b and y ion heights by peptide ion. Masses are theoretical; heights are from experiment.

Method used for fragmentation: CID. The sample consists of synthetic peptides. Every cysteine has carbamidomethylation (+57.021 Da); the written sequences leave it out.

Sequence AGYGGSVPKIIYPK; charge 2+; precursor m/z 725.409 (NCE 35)
1378.773 <0.001> <y13>; 1321.751 <0.025> <y12>; 1303.704 <0.016> <b13>; 1206.652 <0.485> <b12>; 1158.688 <0.110> <y11>; 1101.667 <0.096> <y10>;
1044.645 <0.155> <y9>; 1043.588 <0.235> <b11>; 957.613 <0.161> <y8>; 930.504 <0.073> <b10>; 858.545 <1.000> <y7>; 817.420 <0.022> <b9>;
761.492 <0.033> <y6>; 689.890 <0.208> <y13++>; 689.325 <0.051> <b8>; 661.379 <0.347> <y12++>; 652.356 <0.047> <b13++>; 633.397 <0.055> <y5>;
603.830 <0.009> <b12++>; 592.273 <0.071> <b7>; 579.848 <0.292> <y11++>; 551.337 <0.083> <y10++>; 522.826 <0.019> <y9++>; 522.298 <0.019> <b11++>;
520.313 <0.075> <y4>; 493.204 <0.025> <b6>; 479.310 <0.011> <y8++>; 429.776 <0.021> <y7++>; 409.214 <0.009> <b9++>; 407.229 <0.170> <y3>;
406.172 <0.018> <b5>; 349.151 <0.016> <b4>; 292.129 <0.005> <b3>; 244.166 <0.176> <y2>

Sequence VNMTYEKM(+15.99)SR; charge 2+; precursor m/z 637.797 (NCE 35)
1175.518 <0.017> <y9>; 1100.475 <0.049> <b9>; 1061.475 <0.300> <y8>; 1013.443 <0.034> <b8>; 930.435 <0.681> <y7>; 866.408 <0.219> <b7>;
829.387 <0.783> <y6>; 738.313 <0.086> <b6>; 666.324 <0.431> <y5>; 609.270 <0.181> <b5>; 588.263 <0.954> <y9++>; 537.281 <0.455> <y4>;
531.241 <1.000> <y8++>; 507.225 <0.021> <b8++>; 465.721 <0.236> <y7++>; 446.207 <0.092> <b4>; 415.197 <0.052> <y6++>; 409.186 <0.204> <y3>;
345.159 <0.218> <b3>; 333.666 <0.003> <y5++>; 262.151 <0.062> <y2>; 214.119 <0.222> <b2>

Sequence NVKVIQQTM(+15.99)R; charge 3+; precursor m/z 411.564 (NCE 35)
891.472 <0.002> <y7>; 810.483 <0.006> <b7>; 792.403 <0.001> <y6>; 682.425 <0.033> <b6>; 679.319 <0.011> <y5>; 559.821 <0.116> <y9++>;
554.366 <0.067> <b5>; 551.261 <0.493> <y4>; 529.787 <0.026> <b9++>; 510.287 <1.000> <y8++>; 456.269 <0.025> <b8++>; 446.239 <0.040> <y7++>;
441.282 <0.022> <b4>; 423.202 <0.218> <y3>; 405.745 <0.398> <b7++>; 396.705 <0.112> <y6++>; 342.214 <0.093> <b3>; 341.716 <0.195> <b6++>;
340.163 <0.087> <y5++>; 322.154 <0.062> <y2>; 276.134 <0.037> <y4++>; 221.145 <0.010> <b4++>; 214.119 <0.184> <b2>; 212.105 <0.020> <y3++>;
175.119 <0.041> <y1>

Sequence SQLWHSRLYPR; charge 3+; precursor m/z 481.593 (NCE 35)
1114.590 <0.001> <y8>; 1008.537 <0.001> <b8>; 928.511 <0.001> <y7>; 895.453 <0.001> <b7>; 791.452 <0.003> <y6>; 739.352 <0.003> <b6>;
704.420 <0.002> <y5>; 678.370 <0.018> <y10++>; 652.320 <0.026> <b5>; 614.341 <1.000> <y9++>; 586.304 <0.016> <b9++>; 557.799 <0.525> <y8++>;
548.319 <0.034> <y4>; 515.261 <0.017> <b4>; 504.772 <0.019> <b8++>; 464.759 <0.304> <y7++>; 448.230 <0.039> <b7++>; 435.235 <0.018> <y3>;
396.230 <0.155> <y6++>; 352.714 <0.024> <y5++>; 329.182 <0.069> <b3>; 326.664 <0.002> <b5++>; 272.172 <0.017> <y2>; 218.121 <0.003> <y3++>;
216.098 <0.216> <b2>; 175.119 <0.009> <y1>

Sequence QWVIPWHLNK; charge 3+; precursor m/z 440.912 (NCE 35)
907.515 <0.001> <y7>; 810.430 <0.001> <b6>; 794.431 <0.031> <y6>; 697.378 <0.008> <y5>; 624.350 <0.002> <b5>; 596.835 <0.027> <y9++>;
587.811 <0.046> <b9++>; 530.790 <0.006> <b8++>; 527.298 <0.007> <b4>; 511.299 <0.084> <y4>; 503.795 <0.173> <y8++>; 474.248 <0.008> <b7++>;
454.261 <0.135> <y7++>; 414.214 <0.004> <b3>; 397.719 <1.000> <y6++>; 374.240 <0.036> <y3>; 349.193 <0.011> <y5++>; 315.145 <0.017> <b2>;
261.156 <0.010> <y2>; 256.153 <0.028> <y4++>; 147.113 <0.006> <y1>; 131.081 <0.001> <y2++>

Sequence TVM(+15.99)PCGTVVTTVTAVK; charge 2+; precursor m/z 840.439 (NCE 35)
1533.765 <0.014> <b15>; 1479.755 <0.010> <y14>; 1434.697 <0.008> <b14>; 1363.660 <0.004> <b13>; 1332.719 <0.993> <y13>; 1262.612 <0.018> <b12>;
1235.666 <0.014> <y12>; 1163.543 <0.011> <b11>; 1075.636 <0.056> <y11>; 1062.496 <0.016> <b10>; 1018.614 <0.028> <y10>; 961.448 <0.019> <b9>;
917.567 <0.055> <y9>; 862.380 <0.027> <b8>; 818.498 <0.116> <y8>; 789.915 <0.013> <y15++>; 763.311 <0.034> <b7>; 740.381 <1.000> <y14++>;
719.430 <0.054> <y7>; 666.863 <0.244> <y13++>; 662.264 <0.016> <b6>; 618.382 <0.041> <y6>; 618.337 <0.041> <y12++>; 605.242 <0.024> <b5>;
538.322 <0.004> <y11++>; 517.334 <0.008> <y5>; 459.287 <0.002> <y9++>; 445.212 <0.004> <b4>; 418.266 <0.028> <y4>; 348.159 <0.152> <b3>;
317.218 <0.004> <y3>

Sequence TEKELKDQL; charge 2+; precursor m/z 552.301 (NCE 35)
1002.547 <0.002> <y8>; 972.500 <0.019> <b8>; 873.504 <0.367> <y7>; 844.441 <0.132> <b7>; 745.409 <0.386> <y6>; 729.414 <0.150> <b6>;
616.366 <0.332> <y5>; 601.319 <0.272> <b5>; 503.282 <0.260> <y4>; 501.777 <0.082> <y8++>; 488.235 <0.256> <b4>; 486.753 <0.298> <b8++>;
437.256 <1.000> <y7++>; 422.724 <0.094> <b7++>; 375.187 <0.062> <y3>; 373.208 <0.006> <y6++>; 365.211 <0.010> <b6++>; 359.193 <0.061> <b3>;
301.163 <0.001> <b5++>; 260.160 <0.049> <y2>; 252.145 <0.001> <y4++>; 231.098 <0.144> <b2>

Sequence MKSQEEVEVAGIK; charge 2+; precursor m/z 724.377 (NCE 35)
1316.706 <0.020> <y12>; 1301.641 <0.116> <b12>; 1188.611 <0.995> <y11>; 1188.557 <0.995> <b11>; 1131.535 <0.067> <b10>; 1101.579 <0.174> <y10>;
1060.498 <0.083> <b9>; 973.520 <0.254> <y9>; 961.430 <0.068> <b8>; 844.477 <0.227> <y8>; 832.387 <0.098> <b7>; 733.319 <0.021> <b6>;
715.435 <1.000> <y7>; 651.324 <0.075> <b12++>; 616.366 <0.146> <y6>; 604.276 <0.065> <b5>; 594.809 <0.079> <y11++>; 594.782 <0.079> <b11++>;
566.271 <0.036> <b10++>; 551.293 <0.018> <y10++>; 530.753 <0.011> <b9++>; 487.324 <0.115> <y5>; 487.264 <0.115> <y9++>; 481.218 <0.014> <b8++>;
475.233 <0.027> <b4>; 422.742 <0.013> <y8++>; 388.255 <0.087> <y4>; 367.163 <0.018> <b6++>; 358.221 <0.006> <y7++>; 347.175 <0.050> <b3>;
317.218 <0.053> <y3>; 260.197 <0.155> <y2>; 260.143 <0.155> <b2>

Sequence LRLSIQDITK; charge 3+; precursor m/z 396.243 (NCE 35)
939.562 <0.002> <b8>; 826.478 <0.014> <b7>; 804.446 <0.002> <y7>; 717.414 <0.023> <y6>; 711.451 <0.019> <b6>; 604.330 <0.817> <y5>;
583.393 <0.395> <b5>; 537.319 <0.021> <y9++>; 520.809 <0.067> <b9++>; 476.271 <1.000> <y4>; 470.309 <0.433> <b4>; 470.285 <0.433> <b8++>;
459.269 <0.061> <y8++>; 413.743 <0.004> <b7++>; 402.727 <0.001> <y7++>; 383.277 <0.039> <b3>; 361.245 <0.120> <y3>; 359.211 <0.085> <y6++>;
356.229 <0.676> <b6++>; 302.669 <0.423> <y5++>; 292.200 <0.308> <b5++>; 270.192 <0.055> <b2>; 248.160 <0.082> <y2>; 238.639 <0.024> <y4++>;
235.658 <0.091> <b4++>; 192.142 <0.001> <b3++>; 181.126 <0.003> <y3++>; 147.113 <0.036> <y1>

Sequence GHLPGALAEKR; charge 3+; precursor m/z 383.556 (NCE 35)
974.542 <0.001> <b10>; 846.447 <0.015> <b9>; 841.489 <0.003> <y8>; 744.436 <0.026> <y7>; 717.404 <0.006> <b8>; 687.415 <0.010> <y6>;
646.367 <0.043> <b7>; 616.378 <0.035> <y5>; 533.283 <0.148> <b6>; 503.294 <0.213> <y4>; 487.775 <0.003> <b10++>; 477.790 <0.545> <y9++>;
462.246 <0.014> <b5>; 432.257 <0.098> <y3>; 423.727 <0.006> <b9++>; 421.248 <1.000> <y8++>; 405.224 <0.002> <b4>; 359.206 <0.026> <b8++>;
344.211 <0.014> <y6++>; 323.687 <0.024> <b7++>; 308.172 <0.300> <b3>; 303.214 <0.110> <y2>; 267.145 <0.015> <b6++>; 252.150 <0.073> <y4++>;
216.632 <0.004> <y3++>; 203.116 <0.001> <b4++>; 195.088 <0.297> <b2>; 175.119 <0.033> <y1>; 152.111 <0.017> <y2++>

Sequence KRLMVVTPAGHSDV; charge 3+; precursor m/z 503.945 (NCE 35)
1053.624 <0.001> <b10>; 981.500 <0.001> <y10>; 882.432 <0.021> <y9>; 828.512 <0.200> <b7>; 783.363 <0.200> <y8>; 727.465 <0.179> <b6>;
696.874 <0.483> <b13++>; 691.366 <0.143> <y13++>; 682.315 <1.000> <y7>; 639.361 <0.098> <b12++>; 628.396 <0.162> <b5>; 613.316 <0.037> <y12++>;
595.845 <0.054> <b11++>; 585.263 <0.098> <y6>; 556.774 <0.020> <y11++>; 529.328 <0.031> <b4>; 527.315 <0.019> <b10++>; 514.226 <0.053> <y5>;
498.805 <0.004> <b9++>; 491.254 <0.039> <y10++>; 463.286 <0.047> <b8++>; 457.204 <0.025> <y4>; 441.719 <0.062> <y9++>; 414.760 <0.493> <b7++>;
398.287 <0.025> <b3>; 392.185 <0.253> <y8++>; 364.236 <0.189> <b6++>; 341.661 <0.868> <y7++>; 320.145 <0.035> <y3>; 314.702 <0.041> <b5++>;
293.135 <0.006> <y6++>; 285.203 <0.019> <b2>; 265.168 <0.013> <b4++>; 257.616 <0.011> <y5++>; 233.113 <0.022> <y2>; 229.106 <0.012> <y4++>;
143.105 <0.001> <b2++>